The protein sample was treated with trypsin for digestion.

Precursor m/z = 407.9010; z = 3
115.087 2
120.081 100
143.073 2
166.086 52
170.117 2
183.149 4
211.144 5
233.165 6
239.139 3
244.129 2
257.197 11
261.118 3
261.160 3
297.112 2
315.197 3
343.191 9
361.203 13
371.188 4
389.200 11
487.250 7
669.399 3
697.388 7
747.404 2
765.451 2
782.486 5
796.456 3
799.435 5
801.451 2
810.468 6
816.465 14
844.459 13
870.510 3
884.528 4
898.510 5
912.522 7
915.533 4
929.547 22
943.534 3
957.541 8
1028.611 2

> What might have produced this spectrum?
KDDKPLFLVF
Estimated confidence: almost certain
Lower-ranked matches: none

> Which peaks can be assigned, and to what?
120.081 is immonium F, 166.086 is y1, 183.149 is int PL-CO, 211.144 is int PL, 233.165 is int LF-CO, 244.129 is b2, 261.160 is int LF, 487.250 is b4, 697.388 is b6, 816.465 is a7, 844.459 is b7, 929.547 is a8, 957.541 is b8